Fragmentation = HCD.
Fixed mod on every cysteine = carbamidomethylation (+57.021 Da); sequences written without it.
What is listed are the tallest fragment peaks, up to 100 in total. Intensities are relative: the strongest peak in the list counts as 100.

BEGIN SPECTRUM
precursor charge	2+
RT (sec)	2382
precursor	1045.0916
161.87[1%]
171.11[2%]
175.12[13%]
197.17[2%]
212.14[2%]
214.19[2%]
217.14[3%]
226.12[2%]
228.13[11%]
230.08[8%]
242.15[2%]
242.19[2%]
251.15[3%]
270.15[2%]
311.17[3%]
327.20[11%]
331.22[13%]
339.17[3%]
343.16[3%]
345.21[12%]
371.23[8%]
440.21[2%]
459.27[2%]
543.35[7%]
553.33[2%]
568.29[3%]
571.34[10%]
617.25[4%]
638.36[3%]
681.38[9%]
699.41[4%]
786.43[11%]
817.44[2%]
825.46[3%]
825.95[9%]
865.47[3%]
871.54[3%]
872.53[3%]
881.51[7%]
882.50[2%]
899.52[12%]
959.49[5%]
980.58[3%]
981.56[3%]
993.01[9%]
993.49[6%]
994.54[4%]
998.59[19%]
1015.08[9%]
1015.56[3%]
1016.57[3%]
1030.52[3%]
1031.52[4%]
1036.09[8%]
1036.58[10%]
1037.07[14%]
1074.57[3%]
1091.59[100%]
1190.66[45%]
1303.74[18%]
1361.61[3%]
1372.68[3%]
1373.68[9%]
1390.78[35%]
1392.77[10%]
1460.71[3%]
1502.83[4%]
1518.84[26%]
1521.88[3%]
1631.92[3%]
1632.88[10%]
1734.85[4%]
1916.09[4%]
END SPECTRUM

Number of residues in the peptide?
19 residues.

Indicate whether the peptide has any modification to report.
Yep: acetylation on the N-terminus.

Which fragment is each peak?
y1 +R at 175.12, y5 at 568.29, y6 +I at 681.38, y9 +ALE at 994.54, y10 +P at 1091.59, y11 +V at 1190.66, y12 +I at 1303.74, y13 +S at 1390.78, y14 +Q at 1518.84, y15 +I at 1631.92, b1 +[Acetyl]-K at 171.11, b3 +IS at 371.23, b5 +SI at 571.34, b6 +Q at 699.41, b7 +S at 786.43, b8 +I at 899.52, b9 +V at 998.59, b14 at 1521.88, y10-NH3 at 1074.57, b5-H2O at 553.33, b8-H2O at 881.51, b9-H2O at 980.58, b9-NH3 at 981.56, a5 at 543.35, p-H2O++ at 1036.09, p-NH3++ at 1036.58, internal IQ at 242.15

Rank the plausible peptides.
[Acetyl]-KISSIQSIVPALEIANAHR
P(correct): 99%

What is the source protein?
60 kDa heat shock protein, mitochondrial (HSPD1, P10809), residues 250 to 268.

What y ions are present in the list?
y1, y5, y6, y9, y10, y11, y12, y13, y14 and y15.

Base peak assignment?
m/z 1091.59 is due to y10, that is, the last 10 residues (PALEIANAHR), charge 1+.